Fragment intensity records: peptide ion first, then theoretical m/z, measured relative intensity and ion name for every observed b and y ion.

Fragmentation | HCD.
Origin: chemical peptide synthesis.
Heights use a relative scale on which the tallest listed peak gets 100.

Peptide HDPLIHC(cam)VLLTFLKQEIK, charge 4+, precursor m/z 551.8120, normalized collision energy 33
• 147.1128 20 [y1]
• 253.0931 100 [b2]
• 260.1969 20 [y2]
• 357.1901 5 [b6^2]
• 379.7422 4 [y6^2]
• 437.2054 8 [b7^2]
• 453.2764 6 [y7^2]
• 463.2299 8 [b4]
• 486.7396 18 [b8^2]
• 503.8002 5 [y8^2]
• 517.2980 15 [y4]
• 543.2817 23 [b9^2]
• 543.6446 4 [y13^3]
• 560.3422 5 [y9^2]
• 576.3140 8 [b5]
• 599.8237 11 [b10^2]
• 616.8843 9 [y10^2]
• 645.3930 27 [y5]
• 650.3475 7 [b11^2]
• 651.3849 65 [y16^3]
• 666.4185 7 [y11^2]
• 746.4338 10 [y12^2]
• 758.4771 14 [y6]
• 814.9633 9 [y13^2]
• 871.5053 8 [y14^2]
• 905.5455 10 [y7]
• 1006.5931 14 [y8]
• 1119.6772 4 [y9]

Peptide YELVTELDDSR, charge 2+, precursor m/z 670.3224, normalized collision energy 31
• 175.1190 22 [y1]
• 262.1510 31 [y2]
• 293.1132 100 [b2]
• 377.1779 13 [y3]
• 406.1973 38 [b3]
• 492.2049 5 [y4]
• 605.2889 19 [y5]
• 734.3315 22 [y6]
• 835.3792 94 [y7]
• 934.4476 46 [y8]
• 1047.5317 49 [y9]
• 1176.5742 7 [y10]

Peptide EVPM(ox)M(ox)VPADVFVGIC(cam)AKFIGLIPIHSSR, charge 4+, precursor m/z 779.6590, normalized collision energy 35
• 175.1190 6 [y1]
• 229.1183 5 [b2]
• 243.6246 8 [y4^2]
• 262.1510 1 [y2]
• 300.1666 1 [y5^2]
• 326.1711 1 [b3]
• 348.6930 45 [y6^2]
• 405.2350 4 [y7^2]
• 486.2419 19 [y4]
• 599.3260 5 [y5]
• 696.3787 100 [y6]
• 719.3102 3 [b6]
• 719.9301 2 [y13^2]
• 799.7752 3 [y22^3]
• 799.9454 5 [y14^2]
• 809.4628 6 [y7]
• 856.4874 2 [y15^2]
• 884.9982 16 [y16^2]
• 922.5469 1 [y8]
• 934.5324 9 [y17^2]
• 979.5684 13 [y9]
• 1008.0666 5 [y18^2]
• 1057.6008 2 [y19^2]
• 1092.6523 5 [y10]
• 1101.4955 2 [b10]
• 1115.1143 1 [y20^2]
• 1199.1592 4 [y22^2]
• 1239.7208 5 [y11]

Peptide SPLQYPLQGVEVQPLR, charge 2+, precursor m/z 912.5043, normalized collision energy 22
• 175.1190 8 [y1]
• 185.0921 6 [b2]
• 298.1761 12 [b3]
• 385.2558 28 [y3]
• 426.2347 47 [b4]
• 513.3143 17 [y4]
• 589.2980 77 [b5]
• 612.3828 7 [y5]
• 618.3589 7 [y11^2]
• 686.3508 5 [b6]
• 699.8906 17 [y12^2]
• 741.4254 12 [y6]
• 763.9199 8 [y13^2]
• 799.4349 11 [b7]
• 820.4620 10 [y14^2]
• 897.5153 25 [y8]
• 927.4935 14 [b8]
• 1025.5739 9 [y9]
• 1083.5834 7 [b10]
• 1212.6259 5 [b11]
• 1235.7107 100 [y11]
• 1311.6943 5 [b12]
• 1398.7739 30 [y12]